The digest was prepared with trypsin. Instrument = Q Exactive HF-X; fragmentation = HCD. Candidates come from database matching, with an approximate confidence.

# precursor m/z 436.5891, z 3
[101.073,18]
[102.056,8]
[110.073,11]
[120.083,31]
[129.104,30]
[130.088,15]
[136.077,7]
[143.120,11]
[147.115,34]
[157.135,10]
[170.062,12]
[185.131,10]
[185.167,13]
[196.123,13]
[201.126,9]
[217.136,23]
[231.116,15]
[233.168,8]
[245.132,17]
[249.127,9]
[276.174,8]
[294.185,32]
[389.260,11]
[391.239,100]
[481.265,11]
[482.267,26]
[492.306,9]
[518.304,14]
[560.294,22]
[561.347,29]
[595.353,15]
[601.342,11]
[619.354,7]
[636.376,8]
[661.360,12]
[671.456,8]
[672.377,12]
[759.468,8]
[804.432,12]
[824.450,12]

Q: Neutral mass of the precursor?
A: 1306.745 Da. Working: subtract the proton mass 1.00728 from the m/z, then multiply by 3.

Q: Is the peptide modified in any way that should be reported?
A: No reportable modification.

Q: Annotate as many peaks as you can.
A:
147.115  y1 +K
294.185  y2 +F
391.239  y3 +P
196.123  y3^2
561.347  y5 +GI
276.174  b2 +KF
389.260  b3 +L
518.304  b4 +E
619.354  b5 +T
804.432  b7 +QG
129.104  y1-18
130.088  y1-17
672.377  y6-17
601.342  b5-18
217.136  internal-PF-28
245.132  internal-PF
101.073  immonium Q
102.056  immonium E
120.083  immonium F

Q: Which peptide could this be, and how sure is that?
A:
1. KFLETQGIPFK | 99%

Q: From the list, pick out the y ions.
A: y1, y2, y3 and y5.

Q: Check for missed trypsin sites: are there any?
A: Uncut after K1; total 1.